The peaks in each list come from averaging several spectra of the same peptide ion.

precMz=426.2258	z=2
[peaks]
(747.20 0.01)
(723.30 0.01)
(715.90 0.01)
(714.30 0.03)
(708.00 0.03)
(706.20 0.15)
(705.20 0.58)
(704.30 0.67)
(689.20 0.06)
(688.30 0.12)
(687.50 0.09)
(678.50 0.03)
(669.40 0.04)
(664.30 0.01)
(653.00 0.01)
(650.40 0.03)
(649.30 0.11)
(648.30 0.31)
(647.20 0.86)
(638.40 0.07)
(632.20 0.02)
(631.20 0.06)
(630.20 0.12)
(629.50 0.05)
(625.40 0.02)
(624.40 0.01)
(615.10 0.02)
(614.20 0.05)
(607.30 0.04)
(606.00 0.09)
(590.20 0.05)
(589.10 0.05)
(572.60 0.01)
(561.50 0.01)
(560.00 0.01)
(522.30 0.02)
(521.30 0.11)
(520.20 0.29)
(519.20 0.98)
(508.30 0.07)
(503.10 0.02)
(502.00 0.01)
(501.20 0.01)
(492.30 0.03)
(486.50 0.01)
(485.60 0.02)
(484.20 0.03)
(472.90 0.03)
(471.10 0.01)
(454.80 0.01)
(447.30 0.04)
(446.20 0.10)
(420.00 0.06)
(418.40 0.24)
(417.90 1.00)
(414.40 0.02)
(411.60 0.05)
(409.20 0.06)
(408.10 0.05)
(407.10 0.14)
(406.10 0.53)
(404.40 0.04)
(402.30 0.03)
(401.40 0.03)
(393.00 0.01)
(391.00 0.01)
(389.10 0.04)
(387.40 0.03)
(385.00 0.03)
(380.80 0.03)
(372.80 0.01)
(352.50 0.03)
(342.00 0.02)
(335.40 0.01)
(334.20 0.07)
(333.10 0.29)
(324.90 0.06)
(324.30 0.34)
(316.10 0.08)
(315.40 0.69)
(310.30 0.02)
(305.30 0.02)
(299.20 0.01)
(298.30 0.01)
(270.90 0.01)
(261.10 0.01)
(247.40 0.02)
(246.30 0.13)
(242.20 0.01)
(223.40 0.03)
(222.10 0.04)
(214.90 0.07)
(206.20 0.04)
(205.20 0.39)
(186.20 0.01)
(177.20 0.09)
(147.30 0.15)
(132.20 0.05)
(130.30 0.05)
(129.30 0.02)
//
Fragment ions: 246.30 [y2+], 406.10 [y3+], 519.20 [y4+], 647.20 [y5+], 324.30 [y5++], 704.30 [y6+], 205.20 [b2+], 333.10 [b3+], 446.20 [b4+], 606.00 [b5+], 389.10 [y3-NH3+], 630.20 [y5-NH3+], 316.10 [b3-NH3+], 589.10 [b5-NH3+], 688.30 [b6-NH3+], 177.20 [a2+], 407.10 [y3+ isotope], 447.30 [b4+ isotope], 520.20 [y4+ isotope], 631.20 [y5-NH3+ isotope], 648.30 [y5+ isotope], 689.20 [b6-NH3+ isotope]
What it could be:
1. FGQLC[Carbamidomethyl]VK (0.99)
Modified residues: carbamidomethylation on C5 | Chemical formula: C38H62N10O10S | Backbone bonds with an ion: 5 of 6 | Protein: Glycerol kinase (glpK, P0A6F3) | Residues: 252-258 | Organism: Escherichia coli

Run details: The sample was taken from Escherichia coli. Ions fragmented via CID. Fragment masses are of low resolution, good to about 0.5 m/z.